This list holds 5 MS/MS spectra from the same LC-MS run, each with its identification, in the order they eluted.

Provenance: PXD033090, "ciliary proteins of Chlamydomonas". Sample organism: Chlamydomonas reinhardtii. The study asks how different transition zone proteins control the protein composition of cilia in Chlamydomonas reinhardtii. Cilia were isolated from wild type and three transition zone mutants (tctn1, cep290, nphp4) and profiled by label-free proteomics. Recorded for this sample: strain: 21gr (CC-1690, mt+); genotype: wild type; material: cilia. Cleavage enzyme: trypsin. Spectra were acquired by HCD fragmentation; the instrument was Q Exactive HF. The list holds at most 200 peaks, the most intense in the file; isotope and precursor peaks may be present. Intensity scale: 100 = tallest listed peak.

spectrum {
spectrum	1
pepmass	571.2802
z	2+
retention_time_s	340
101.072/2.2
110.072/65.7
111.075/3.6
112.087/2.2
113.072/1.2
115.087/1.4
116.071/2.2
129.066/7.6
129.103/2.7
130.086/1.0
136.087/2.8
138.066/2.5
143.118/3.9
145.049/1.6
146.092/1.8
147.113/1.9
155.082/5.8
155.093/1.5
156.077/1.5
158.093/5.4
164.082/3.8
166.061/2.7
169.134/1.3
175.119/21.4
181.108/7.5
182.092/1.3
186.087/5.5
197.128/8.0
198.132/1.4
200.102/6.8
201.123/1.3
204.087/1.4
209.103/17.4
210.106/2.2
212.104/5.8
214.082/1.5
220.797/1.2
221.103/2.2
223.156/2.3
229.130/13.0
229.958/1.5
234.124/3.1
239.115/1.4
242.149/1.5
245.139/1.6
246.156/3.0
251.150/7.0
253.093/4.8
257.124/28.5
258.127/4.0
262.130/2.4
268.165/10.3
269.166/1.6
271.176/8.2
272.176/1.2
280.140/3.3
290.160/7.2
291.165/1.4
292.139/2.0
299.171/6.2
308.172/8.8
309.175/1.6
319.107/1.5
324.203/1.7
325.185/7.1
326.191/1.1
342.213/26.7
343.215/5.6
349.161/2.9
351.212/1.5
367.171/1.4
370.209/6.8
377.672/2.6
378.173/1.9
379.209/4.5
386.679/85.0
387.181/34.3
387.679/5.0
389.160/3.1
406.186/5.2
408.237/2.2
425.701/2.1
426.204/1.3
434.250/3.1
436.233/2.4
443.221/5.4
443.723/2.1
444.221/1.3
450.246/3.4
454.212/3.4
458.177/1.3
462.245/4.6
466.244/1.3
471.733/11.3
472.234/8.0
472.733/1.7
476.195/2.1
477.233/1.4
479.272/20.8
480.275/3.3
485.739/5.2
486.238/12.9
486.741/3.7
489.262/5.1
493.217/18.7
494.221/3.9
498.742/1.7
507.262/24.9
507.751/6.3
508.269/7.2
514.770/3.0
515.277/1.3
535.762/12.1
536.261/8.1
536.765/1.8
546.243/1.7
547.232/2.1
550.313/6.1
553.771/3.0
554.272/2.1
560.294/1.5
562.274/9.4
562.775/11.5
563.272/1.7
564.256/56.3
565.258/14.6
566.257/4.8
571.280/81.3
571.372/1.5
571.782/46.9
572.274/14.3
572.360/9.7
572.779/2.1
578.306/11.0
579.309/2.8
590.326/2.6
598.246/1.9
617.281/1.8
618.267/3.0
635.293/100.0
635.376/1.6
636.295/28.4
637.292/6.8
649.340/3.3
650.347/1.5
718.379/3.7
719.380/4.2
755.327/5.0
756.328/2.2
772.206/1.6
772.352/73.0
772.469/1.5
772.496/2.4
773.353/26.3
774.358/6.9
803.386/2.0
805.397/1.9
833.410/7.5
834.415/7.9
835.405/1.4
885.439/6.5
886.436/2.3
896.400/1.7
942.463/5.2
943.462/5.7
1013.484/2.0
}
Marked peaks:
* 175.119 = y1 +R
* 246.156 = y2 +A
* 406.186 = y3 +C(+57.02)
* 493.217 = y4 +S
* 564.256 = y5 +A
* 635.293 = y6 +A
* 772.352 = y7 +H
* 386.679 = y7++
* 885.439 = y8 +L
* 443.221 = y8++
* 942.463 = y9 +G
* 471.733 = y9++
* 1013.484 = y10 +A
* 535.762 = y11++ +G
* 129.066 = b2 +AG
* 200.102 = b3 +A
* 257.124 = b4 +G
* 370.209 = b5 +L
* 507.262 = b6 +H
* 578.306 = b7 +A
* 649.340 = b8 +A
* 896.400 = b10 +SC(+57.02)
* 158.093 = y1-NH3
* 229.130 = y2-NH3
* 389.160 = y3-NH3
* 476.195 = y4-NH3
* 546.243 = y5-H2O
* 547.232 = y5-NH3
* 617.281 = y6-H2O
* 618.267 = y6-NH3
* 755.327 = y7-NH3
* 377.672 = y7-H2O++
* 498.742 = y10-NH3++
* 182.092 = b3-H2O
* 239.115 = b4-H2O
* 489.262 = b6-H2O
* 560.294 = b7-H2O
* 101.072 = a2
* 342.213 = a5
* 479.272 = a6
* 550.313 = a7
* 562.274 = parent-H2O++
* 571.280 = parent++
* 181.108 = internal HA-CO
* 186.087 = internal GAG
* 209.103 = internal HA
* 223.156 = internal LH-CO
* 242.149 = internal AGL
* 251.150 = internal LH
* 280.140 = internal HAA
* 299.171 = internal GAGL
* 319.107 = internal ASC(+57.02)
* 367.171 = internal HAAS
* 379.209 = internal AGLH
* 110.072 = imm H
* 112.087 = imm R-NH3
* 111.075 = imm H isotope
* 210.106 = internal HA isotope
* 258.127 = b4 isotope
* 343.215 = a5 isotope
* 378.173 = y7-H2O++ isotope
* 387.181 = y7++ isotope
* 387.679 = y7++ 2nd isotope
* 443.723 = y8++ isotope
* 444.221 = y8++ 2nd isotope
* 472.234 = y9++ isotope
* 472.733 = y9++ 2nd isotope
* 480.275 = a6 isotope
* 494.221 = y4 isotope
* 508.269 = b6 isotope
* 536.261 = y11++ isotope
* 536.765 = y11++ 2nd isotope
* 562.775 = parent-H2O++ isotope
* 563.272 = parent-H2O++ 2nd isotope
* 565.258 = y5 isotope
* 566.257 = y5 2nd isotope
* 571.782 = parent++ isotope
* 579.309 = b7 isotope
* 636.295 = y6 isotope
* 650.347 = b8 isotope
* 756.328 = y7-NH3 isotope
* 773.353 = y7 isotope
* 774.358 = y7 2nd isotope
* 886.436 = y8 isotope
* 943.462 = y9 isotope
Putative peptide: AGAGLHAASC(+57.02)AR
Match probability: 99%
Share of listed intensity explained: 80%; Bonds covered: 11 of 11
Another precursor seems to contribute: GLHDQTSVQR [z=2] - b3 308.172, y5 590.326, y6 718.379, y7 833.410

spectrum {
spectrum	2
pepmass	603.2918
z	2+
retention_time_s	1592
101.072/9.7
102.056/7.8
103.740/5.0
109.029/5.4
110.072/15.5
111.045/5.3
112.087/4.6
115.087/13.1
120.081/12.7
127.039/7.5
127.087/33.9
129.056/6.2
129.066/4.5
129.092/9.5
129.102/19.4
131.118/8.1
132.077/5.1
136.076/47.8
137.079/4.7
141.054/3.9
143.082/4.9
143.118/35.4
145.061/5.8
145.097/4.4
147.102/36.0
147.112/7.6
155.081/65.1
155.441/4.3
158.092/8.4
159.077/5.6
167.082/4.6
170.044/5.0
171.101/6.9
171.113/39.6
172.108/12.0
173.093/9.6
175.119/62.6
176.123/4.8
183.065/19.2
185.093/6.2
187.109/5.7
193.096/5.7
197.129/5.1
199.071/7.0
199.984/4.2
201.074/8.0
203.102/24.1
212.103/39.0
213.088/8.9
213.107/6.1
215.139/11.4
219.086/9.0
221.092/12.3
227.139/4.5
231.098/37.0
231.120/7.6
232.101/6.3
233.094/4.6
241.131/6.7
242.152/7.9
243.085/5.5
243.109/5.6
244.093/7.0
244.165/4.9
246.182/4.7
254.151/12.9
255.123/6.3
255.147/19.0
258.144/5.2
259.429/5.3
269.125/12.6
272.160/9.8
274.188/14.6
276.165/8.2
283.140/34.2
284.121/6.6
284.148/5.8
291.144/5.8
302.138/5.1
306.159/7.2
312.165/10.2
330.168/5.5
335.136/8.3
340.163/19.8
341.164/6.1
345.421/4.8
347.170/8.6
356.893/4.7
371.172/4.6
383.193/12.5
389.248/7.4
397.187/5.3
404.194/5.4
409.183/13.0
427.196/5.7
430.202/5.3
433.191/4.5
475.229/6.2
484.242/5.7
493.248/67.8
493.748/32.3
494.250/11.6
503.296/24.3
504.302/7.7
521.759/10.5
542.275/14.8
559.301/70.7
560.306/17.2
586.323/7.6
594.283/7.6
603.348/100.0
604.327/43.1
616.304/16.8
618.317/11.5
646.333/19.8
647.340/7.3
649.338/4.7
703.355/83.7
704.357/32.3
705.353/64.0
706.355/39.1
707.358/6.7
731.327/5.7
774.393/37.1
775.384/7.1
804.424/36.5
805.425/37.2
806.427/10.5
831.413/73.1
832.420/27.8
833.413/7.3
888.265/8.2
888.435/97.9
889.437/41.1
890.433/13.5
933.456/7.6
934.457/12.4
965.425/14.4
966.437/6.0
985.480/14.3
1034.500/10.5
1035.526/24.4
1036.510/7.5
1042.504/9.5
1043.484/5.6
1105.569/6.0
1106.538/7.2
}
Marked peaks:
* 175.119 = y1 +R
* 306.159 = y2 +M
* 559.301 = y5 +PGV
* 646.333 = y6 +S
* 703.355 = y7 +G
* 774.393 = y8 +A
* 831.413 = y9 +G
* 888.435 = y10 +G
* 985.480 = y11 +P
* 493.248 = y11++
* 1042.504 = y12 +G
* 521.759 = y12++
* 221.092 = b2 +YG
* 158.092 = y1-NH3
* 542.275 = y5-NH3
* 484.242 = y11-H2O++
* 193.096 = a2
* 594.283 = parent-H2O++
* 212.103 = internal GPG
* 243.109 = internal GGAG
* 254.151 = internal PGV
* 269.125 = internal GPGG
* 283.140 = internal PGGA
* 340.163 = internal PGGAG
* 427.196 = internal PGGAGS
* 112.087 = imm R-NH3
* 136.076 = imm Y
* 137.079 = imm Y isotope
* 176.123 = y1 isotope
* 213.107 = internal GPG isotope
* 341.164 = internal PGGAG isotope
* 493.748 = y11++ isotope
* 494.250 = y11++ 2nd isotope
* 560.306 = y5 isotope
* 647.340 = y6 isotope
* 704.357 = y7 isotope
* 832.420 = y9 isotope
* 889.437 = y10 isotope
* 890.433 = y10 2nd isotope
Putative peptide: YGPGGAGSPGVMR
Match probability: 99%
Share of listed intensity explained: 42%; Bonds covered: 10 of 12
Another precursor seems to contribute: VATEVSDNLTR [z=2] - b2 171.113, b3 272.160, y2 276.165, y3 389.248, y4 503.296, y5 618.317, y6 705.353, y7 804.424

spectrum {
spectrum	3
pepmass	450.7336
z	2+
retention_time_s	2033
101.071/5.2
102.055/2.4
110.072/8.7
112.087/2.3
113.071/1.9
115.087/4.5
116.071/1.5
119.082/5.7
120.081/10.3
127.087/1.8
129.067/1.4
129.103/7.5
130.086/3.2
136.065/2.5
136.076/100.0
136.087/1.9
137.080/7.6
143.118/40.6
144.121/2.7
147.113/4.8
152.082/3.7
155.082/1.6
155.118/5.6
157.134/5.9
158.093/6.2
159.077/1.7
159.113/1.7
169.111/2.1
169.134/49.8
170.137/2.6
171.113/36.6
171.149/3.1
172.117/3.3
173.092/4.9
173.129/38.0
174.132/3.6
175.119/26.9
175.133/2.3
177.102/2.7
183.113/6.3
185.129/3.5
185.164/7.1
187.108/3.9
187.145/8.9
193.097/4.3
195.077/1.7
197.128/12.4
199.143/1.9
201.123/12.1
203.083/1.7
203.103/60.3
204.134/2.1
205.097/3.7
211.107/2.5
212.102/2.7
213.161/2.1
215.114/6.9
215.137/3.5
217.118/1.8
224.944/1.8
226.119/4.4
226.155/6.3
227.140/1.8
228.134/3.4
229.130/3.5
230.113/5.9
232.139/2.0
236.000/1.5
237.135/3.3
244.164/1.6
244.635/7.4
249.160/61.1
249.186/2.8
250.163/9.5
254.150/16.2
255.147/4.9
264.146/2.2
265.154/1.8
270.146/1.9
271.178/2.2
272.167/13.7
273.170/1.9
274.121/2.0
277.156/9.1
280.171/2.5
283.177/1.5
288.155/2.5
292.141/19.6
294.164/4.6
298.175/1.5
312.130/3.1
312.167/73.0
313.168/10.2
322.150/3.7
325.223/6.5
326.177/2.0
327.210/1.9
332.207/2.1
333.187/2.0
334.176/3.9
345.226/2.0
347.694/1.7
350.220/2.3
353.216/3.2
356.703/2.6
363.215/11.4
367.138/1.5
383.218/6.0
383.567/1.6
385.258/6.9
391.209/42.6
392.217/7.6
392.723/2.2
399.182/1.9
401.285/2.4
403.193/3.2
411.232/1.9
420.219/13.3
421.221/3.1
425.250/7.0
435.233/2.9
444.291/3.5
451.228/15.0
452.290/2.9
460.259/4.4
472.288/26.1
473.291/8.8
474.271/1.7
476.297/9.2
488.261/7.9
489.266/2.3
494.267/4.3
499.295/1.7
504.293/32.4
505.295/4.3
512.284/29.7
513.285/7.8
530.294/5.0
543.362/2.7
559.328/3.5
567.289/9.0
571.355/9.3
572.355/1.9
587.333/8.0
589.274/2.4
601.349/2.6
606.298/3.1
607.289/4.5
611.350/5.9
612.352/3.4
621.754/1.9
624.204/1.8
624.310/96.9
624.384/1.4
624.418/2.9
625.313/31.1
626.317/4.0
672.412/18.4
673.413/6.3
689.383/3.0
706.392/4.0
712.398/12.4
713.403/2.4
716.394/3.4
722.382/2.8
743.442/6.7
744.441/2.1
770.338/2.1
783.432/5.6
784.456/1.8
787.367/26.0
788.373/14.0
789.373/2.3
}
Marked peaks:
* 175.119 = y1 +R
* 333.187 = y3 +SA
* 420.219 = y4 +S
* 567.289 = y5 +F
* 624.310 = y6 +G
* 787.367 = y7 +Y
* 277.156 = b2 +LY
* 334.176 = b3 +G
* 158.093 = y1-NH3
* 229.130 = y2-NH3
* 403.193 = y4-NH3
* 606.298 = y6-H2O
* 607.289 = y6-NH3
* 249.160 = a2
* 112.087 = imm R-NH3
* 120.081 = imm F
* 136.076 = imm Y
* 137.080 = imm Y isotope
* 250.163 = a2 isotope
* 421.221 = y4 isotope
* 625.313 = y6 isotope
* 626.317 = y6 2nd isotope
* 788.373 = y7 isotope
* 789.373 = y7 2nd isotope
Putative peptide: LYGFSSAR
Match probability: 99%
Share of listed intensity explained: 31%; Bonds covered: 6 of 7

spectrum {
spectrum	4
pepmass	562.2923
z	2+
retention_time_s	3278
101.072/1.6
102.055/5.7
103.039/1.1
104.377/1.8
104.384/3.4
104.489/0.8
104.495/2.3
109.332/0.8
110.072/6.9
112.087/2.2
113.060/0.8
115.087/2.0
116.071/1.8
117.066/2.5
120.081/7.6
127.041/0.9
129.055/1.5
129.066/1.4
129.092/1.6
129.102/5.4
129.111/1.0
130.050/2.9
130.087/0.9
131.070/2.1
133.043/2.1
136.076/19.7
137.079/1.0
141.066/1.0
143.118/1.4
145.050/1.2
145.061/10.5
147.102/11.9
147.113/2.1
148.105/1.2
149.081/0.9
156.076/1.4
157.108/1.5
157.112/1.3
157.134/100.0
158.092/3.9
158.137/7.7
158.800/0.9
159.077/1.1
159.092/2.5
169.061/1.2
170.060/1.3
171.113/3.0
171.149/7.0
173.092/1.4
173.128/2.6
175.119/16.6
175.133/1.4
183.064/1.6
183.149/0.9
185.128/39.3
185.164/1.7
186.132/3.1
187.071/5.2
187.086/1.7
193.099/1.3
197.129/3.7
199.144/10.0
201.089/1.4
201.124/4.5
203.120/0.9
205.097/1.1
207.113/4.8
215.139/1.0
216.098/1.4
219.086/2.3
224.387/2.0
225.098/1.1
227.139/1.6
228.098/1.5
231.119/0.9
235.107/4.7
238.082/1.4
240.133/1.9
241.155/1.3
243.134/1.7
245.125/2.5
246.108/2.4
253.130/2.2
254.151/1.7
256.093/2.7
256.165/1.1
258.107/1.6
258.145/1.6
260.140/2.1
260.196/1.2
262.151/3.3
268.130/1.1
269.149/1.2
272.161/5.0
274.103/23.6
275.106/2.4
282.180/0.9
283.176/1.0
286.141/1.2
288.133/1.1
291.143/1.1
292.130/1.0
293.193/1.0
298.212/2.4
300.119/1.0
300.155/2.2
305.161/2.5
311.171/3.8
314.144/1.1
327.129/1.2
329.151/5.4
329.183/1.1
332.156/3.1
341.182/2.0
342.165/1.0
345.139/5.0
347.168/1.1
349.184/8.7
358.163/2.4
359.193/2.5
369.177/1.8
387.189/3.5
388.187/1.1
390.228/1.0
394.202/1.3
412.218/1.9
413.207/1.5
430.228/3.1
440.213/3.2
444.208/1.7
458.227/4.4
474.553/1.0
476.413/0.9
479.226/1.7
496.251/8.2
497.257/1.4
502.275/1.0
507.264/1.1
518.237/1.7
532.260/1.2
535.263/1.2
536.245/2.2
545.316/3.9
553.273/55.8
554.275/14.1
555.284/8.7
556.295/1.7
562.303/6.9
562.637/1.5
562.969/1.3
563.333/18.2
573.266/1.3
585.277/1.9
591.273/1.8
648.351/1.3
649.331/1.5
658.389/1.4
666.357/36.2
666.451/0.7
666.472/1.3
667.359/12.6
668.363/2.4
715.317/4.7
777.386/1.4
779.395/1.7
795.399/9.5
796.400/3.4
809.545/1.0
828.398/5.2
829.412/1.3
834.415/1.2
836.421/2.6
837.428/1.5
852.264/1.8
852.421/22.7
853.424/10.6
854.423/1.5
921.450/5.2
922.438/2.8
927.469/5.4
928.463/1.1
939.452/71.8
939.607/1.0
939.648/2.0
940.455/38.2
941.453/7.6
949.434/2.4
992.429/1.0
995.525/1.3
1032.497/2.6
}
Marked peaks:
* 175.119 = y1 +R
* 262.151 = y2 +S
* 349.184 = y3 +S
* 496.251 = y4 +F
* 553.273 = y5 +G
* 666.357 = y6 +I
* 795.399 = y7 +E
* 852.421 = y8 +G
* 939.452 = y9 +S
* 185.128 = b2 +AL
* 272.161 = b3 +S
* 329.183 = b4 +G
* 458.227 = b5 +E
* 157.108 = y1-H2O
* 158.092 = y1-NH3
* 245.125 = y2-NH3
* 332.156 = y3-NH3
* 479.226 = y4-NH3
* 535.263 = y5-H2O
* 536.245 = y5-NH3
* 648.351 = y6-H2O
* 649.331 = y6-NH3
* 777.386 = y7-H2O
* 834.415 = y8-H2O
* 921.450 = y9-H2O
* 254.151 = b3-H2O
* 311.171 = b4-H2O
* 440.213 = b5-H2O
* 157.134 = a2
* 430.228 = a5
* 117.066 = internal SG-CO
* 143.118 = internal IG-CO
* 145.061 = internal SG
* 159.077 = internal GE-CO
* 169.061 = internal GE-H2O
* 171.113 = internal IG
* 173.128 = internal LS-CO
* 187.071 = internal GE
* 201.124 = internal LS
* 205.097 = internal GF
* 207.113 = internal FS-CO
* 215.139 = internal EI-CO
* 235.107 = internal FS
* 240.133 = internal LSG-H2O
* 243.134 = internal EI
* 256.093 = internal SGE-H2O
* 258.145 = internal LSG
* 274.103 = internal SGE
* 292.130 = internal GFS
* 300.155 = internal GEI
* 387.189 = internal LSGE
* 102.055 = imm E
* 112.087 = imm R-NH3
* 120.081 = imm F
* 158.137 = a2 isotope
* 186.132 = b2 isotope
* 275.106 = internal SGE isotope
* 497.257 = y4 isotope
* 554.275 = y5 isotope
* 667.359 = y6 isotope
* 668.363 = y6 2nd isotope
* 796.400 = y7 isotope
* 853.424 = y8 isotope
* 854.423 = y8 2nd isotope
* 940.455 = y9 isotope
* 941.453 = y9 2nd isotope
Putative peptide: ALSGEIGFSSR
Match probability: 99%
Share of listed intensity explained: 68%; Bonds covered: 9 of 10

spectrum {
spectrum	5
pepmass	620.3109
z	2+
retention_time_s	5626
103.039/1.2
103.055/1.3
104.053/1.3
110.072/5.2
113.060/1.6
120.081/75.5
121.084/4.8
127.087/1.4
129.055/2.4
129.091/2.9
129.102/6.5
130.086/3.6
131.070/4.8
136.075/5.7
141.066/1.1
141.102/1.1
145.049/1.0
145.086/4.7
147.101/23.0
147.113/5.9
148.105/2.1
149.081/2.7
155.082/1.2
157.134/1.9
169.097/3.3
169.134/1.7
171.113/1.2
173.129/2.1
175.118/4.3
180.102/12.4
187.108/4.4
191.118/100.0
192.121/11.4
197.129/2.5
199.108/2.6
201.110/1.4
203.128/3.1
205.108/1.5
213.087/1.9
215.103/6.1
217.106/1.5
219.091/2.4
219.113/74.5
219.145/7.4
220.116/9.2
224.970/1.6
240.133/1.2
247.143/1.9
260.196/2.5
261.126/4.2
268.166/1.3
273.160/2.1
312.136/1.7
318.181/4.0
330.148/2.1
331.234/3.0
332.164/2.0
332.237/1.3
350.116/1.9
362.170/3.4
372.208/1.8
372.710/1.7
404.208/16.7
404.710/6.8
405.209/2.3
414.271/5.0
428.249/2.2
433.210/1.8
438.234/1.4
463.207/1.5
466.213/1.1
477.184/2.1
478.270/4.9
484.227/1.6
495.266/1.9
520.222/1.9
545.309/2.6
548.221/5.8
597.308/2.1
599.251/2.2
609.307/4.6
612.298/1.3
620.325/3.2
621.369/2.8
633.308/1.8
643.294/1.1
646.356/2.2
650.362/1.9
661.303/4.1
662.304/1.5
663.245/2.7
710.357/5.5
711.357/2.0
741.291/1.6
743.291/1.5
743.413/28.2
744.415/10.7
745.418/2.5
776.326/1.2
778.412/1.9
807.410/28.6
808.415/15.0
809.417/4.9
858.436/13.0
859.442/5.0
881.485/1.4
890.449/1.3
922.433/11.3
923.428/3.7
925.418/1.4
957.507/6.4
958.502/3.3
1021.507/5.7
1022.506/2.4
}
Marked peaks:
* 147.113 = y1 +K
* 260.196 = y2 +L
* 331.234 = y3 +A
* 478.270 = y4 +M(+15.99)
* 609.307 = y5 +M
* 710.357 = y6 +T
* 807.410 = y7 +P
* 404.208 = y7++
* 922.433 = y8 +D
* 1021.507 = y9 +V
* 219.113 = b2 +AF
* 318.181 = b3 +V
* 433.210 = b4 +D
* 129.102 = y1-H2O
* 130.086 = y1-NH3
* 414.271 = y4-CH4SO
* 545.309 = y5-CH4SO
* 646.356 = y6-CH4SO
* 743.413 = y7-CH4SO
* 372.208 = y7-CH4SO++
* 858.436 = y8-CH4SO
* 957.507 = y9-CH4SO
* 191.118 = a2
* 171.113 = internal PT-CO
* 187.108 = internal VD-CO
* 199.108 = internal PT
* 213.087 = internal DP
* 215.103 = internal VD
* 247.143 = internal FV
* 312.136 = internal PTM-H2O
* 330.148 = internal PTM
* 332.164 = internal M(+15.99)AL
* 362.170 = internal FVD
* 463.207 = internal MM(+15.99)AL
* 477.184 = internal PTMM(+15.99)
* 548.221 = internal PTMM(+15.99)A
* 661.303 = internal PTMM(+15.99)AL
* 104.053 = imm M
* 120.081 = imm F
* 121.084 = imm F isotope
* 192.121 = a2 isotope
* 220.116 = b2 isotope
* 332.237 = y3 isotope
* 372.710 = y7-CH4SO++ isotope
* 404.710 = y7++ isotope
* 405.209 = y7++ 2nd isotope
* 662.304 = internal PTMM(+15.99)AL isotope
* 711.357 = y6 isotope
* 744.415 = y7-CH4SO isotope
* 745.418 = y7-CH4SO 2nd isotope
* 808.415 = y7 isotope
* 809.417 = y7 2nd isotope
* 859.442 = y8-CH4SO isotope
* 958.502 = y9-CH4SO isotope
* 1022.506 = y9 isotope
Putative peptide: AFVDPTMM(+15.99)ALK
Match probability: 98%
Share of listed intensity explained: 77%; Bonds covered: 9 of 10